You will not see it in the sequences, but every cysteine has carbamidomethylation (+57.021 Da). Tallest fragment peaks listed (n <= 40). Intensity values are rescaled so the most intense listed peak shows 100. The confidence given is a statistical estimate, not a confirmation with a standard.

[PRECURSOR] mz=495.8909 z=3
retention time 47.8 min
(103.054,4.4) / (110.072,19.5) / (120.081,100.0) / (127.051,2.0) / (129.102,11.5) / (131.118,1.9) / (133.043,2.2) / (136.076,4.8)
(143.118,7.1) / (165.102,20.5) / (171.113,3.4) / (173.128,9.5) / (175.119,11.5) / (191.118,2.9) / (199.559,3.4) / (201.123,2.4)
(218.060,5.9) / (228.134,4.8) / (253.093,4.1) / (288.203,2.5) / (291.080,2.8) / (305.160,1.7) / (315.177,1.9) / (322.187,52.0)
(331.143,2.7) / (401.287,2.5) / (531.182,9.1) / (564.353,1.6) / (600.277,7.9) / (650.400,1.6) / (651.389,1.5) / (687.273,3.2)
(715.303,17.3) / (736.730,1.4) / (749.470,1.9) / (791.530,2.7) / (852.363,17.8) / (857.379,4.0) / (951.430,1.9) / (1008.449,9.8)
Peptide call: FCGLGVHDYDFR
Match probability: 0.99
Competing matches: n/a
Mods: only the fixed ones
Formula: C67H92N18O19S
Share of listed intensity explained: 77%
Cleavages seen: 7 of 11
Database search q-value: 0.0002
Stretches of unproven order: F1-L4, Y9-D10
Matched peaks: 120.081 [immonium F], 322.187 [y(2)], 110.072 [immonium H], 852.363 [y(6)], 715.303 [y(5)], 175.119 [y(1)], 1008.449 [y(8)], 531.182 [HDYD internal], 600.277 [y(4)], 143.118 [GL-CO internal], 218.060 [CG internal], 228.134 [GLG internal], 136.076 [immonium Y], 253.093 [HD internal], 171.113 [GL internal], 331.143 [CGL internal], 133.043 [immonium C(cam)], 951.430 [y(7)], 305.160 [y(2)-NH3]

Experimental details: Sample: Schistosoma mansoni. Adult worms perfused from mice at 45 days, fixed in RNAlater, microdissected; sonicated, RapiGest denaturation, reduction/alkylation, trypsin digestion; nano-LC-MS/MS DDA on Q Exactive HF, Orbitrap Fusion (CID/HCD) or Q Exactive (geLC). The sample: material: esophageal fragment; time: adult, 45 days after mouse infection. Proteolysis was carried out with trypsin.